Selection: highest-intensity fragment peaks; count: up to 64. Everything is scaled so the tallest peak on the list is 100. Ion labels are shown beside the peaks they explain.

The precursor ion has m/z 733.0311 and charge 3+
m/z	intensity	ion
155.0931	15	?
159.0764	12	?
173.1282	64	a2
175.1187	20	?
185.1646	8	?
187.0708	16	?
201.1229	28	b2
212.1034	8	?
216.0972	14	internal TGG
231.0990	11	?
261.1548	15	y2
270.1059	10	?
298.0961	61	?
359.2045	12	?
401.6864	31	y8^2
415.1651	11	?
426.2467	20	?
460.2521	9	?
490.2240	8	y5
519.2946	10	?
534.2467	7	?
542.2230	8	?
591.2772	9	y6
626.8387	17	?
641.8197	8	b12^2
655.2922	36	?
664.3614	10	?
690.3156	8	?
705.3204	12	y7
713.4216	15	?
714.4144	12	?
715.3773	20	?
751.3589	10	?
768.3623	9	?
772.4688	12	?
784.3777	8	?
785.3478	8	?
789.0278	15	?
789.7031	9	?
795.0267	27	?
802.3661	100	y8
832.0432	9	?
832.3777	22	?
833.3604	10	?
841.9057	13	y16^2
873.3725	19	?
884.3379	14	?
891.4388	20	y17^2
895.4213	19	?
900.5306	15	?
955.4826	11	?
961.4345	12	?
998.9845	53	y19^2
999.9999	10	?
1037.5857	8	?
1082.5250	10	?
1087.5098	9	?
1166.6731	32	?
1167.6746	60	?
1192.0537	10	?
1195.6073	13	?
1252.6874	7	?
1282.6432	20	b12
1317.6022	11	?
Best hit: SLSQVDRPVNGEIPNTGGDNK - very strong
Elemental formula: C90H149N29O35; Calculated mass: 2196.0771 Da; Mass error: -2.6 ppm; Share of listed intensity explained: 34%; Precursor neutral mass: 2196.071 Da

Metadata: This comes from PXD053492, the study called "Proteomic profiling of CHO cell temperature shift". This one is from Cricetulus griseus. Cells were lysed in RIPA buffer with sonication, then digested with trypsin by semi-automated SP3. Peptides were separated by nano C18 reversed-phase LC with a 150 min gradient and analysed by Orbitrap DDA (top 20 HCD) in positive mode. Experimental condition: strain: CHO-K1 (monoclonal antibody producing); material: cells; medium: SFM-II; treatment: 37 °C (no shift). Protease: trypsin. For these measurements the instrument was Orbitrap Eclipse and fragmentation was done by HCD.